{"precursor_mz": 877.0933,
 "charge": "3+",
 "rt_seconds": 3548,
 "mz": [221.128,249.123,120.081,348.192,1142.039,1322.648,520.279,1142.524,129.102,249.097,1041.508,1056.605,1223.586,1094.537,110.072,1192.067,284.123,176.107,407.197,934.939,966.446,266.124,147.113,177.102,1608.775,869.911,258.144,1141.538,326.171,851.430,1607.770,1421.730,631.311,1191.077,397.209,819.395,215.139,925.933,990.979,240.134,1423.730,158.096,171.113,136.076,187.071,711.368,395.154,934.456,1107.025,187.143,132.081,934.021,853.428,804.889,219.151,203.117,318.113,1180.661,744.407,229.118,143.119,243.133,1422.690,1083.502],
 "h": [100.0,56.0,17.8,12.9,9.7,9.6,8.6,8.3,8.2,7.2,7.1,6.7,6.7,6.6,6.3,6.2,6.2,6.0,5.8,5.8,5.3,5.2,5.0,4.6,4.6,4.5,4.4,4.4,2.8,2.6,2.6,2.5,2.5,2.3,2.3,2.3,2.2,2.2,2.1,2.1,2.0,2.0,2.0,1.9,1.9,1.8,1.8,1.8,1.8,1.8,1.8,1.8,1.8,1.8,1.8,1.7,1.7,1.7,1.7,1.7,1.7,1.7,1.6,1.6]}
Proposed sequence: TFVAETLEMGEVVEKDTTELMEK, probability 99%
PTMs: none
Chemical formula: C113H185N25O42S2
Monoisotopic mass: 2628.2550 Da
Precursor error: +1.2 ppm
Matched intensity: 76%
Protein match: A-kinase anchor protein 9 (AKAP9, Q99996)
Residues whose order the peaks leave open: T1-F2, A4-E5, T6-E8, G10-E11, M21-E22
Peak annotations: 221.128 -> a2; 249.123 -> b2; 120.081 -> imm. F; 348.192 -> b3; 1142.039 -> y20++ isotope; 1322.648 -> y11; 520.279 -> y4; 129.102 -> y1-H2O; 1041.508 -> y18++; 1223.586 -> y10; 1094.537 -> y9; 407.197 -> y3; 966.446 -> y8; 147.113 -> y1; 1608.775 -> y14 isotope; 869.911 -> y15++; 258.144 -> y2-H2O; 1141.538 -> y20++; 851.430 -> y7; 1607.770 -> y14; 1421.730 -> y12; 631.311 -> b6-H2O; 1191.077 -> y21++; 215.139 -> internal TL; 925.933 -> y16-NH3++; 990.979 -> b18++; 171.113 -> internal VA; 187.071 -> internal GE; 711.368 -> y12++; 187.143 -> internal TL-CO; 318.113 -> internal EMG; 229.118 -> internal EV; 143.119 -> internal VA-CO; 243.133 -> internal LE

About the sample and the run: The sample comes from Homo sapiens. Peptides were generated by digestion with trypsin. Method used for fragmentation: HCD.